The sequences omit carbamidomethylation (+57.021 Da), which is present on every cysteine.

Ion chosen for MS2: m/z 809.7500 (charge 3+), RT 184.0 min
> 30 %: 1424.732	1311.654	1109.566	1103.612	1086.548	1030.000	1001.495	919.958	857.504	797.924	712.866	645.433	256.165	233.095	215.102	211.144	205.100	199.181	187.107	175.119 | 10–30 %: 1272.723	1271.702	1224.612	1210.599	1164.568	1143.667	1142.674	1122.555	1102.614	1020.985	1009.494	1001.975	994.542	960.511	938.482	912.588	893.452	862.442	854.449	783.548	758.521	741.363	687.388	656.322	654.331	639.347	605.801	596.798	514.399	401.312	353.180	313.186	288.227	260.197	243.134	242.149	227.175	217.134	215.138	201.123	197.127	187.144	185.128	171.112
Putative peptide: AAILGYDEGILSDDHGLAAALWR
Confidence: secure
Modified residues: none
Formula: C109H167N29O34
Matched intensity: 50%
Backbone bonds with an ion: 14 of 22
Organism: Homo sapiens
Precursor neutral mass: 2426.228 Da
Order not fixed by the main ion series: A1-I3, G9-I10, G16-L17, A18-W22
Fragment ions:
LG internal: 171.112
y1: 175.119
AI internal: 185.128
IL-CO internal: 199.181
LS internal: 201.123
IL internal: 227.175
GLA internal: 242.149
b3: 256.165
GLAA internal: 313.186
y12++: 656.322
y6: 687.388
y13++: 712.866
y15++: 797.924
y8: 857.504
y16++: 862.442
y17++: 919.958
y9: 994.542
y18++: 1001.495
y19-H2O++: 1020.985
y19++: 1030.000
y20++: 1086.548
y10: 1109.566
y11: 1224.612
y12: 1311.654
y13: 1424.732

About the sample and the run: The sample originates from Homo sapiens. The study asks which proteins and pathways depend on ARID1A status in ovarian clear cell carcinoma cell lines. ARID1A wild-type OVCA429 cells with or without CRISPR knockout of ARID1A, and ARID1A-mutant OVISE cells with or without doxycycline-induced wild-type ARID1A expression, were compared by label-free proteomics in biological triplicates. Sample conditions: material: cultured cells; medium: RPMI 1640 with 10% fetal calf serum. Ion dissociation was performed by HCD.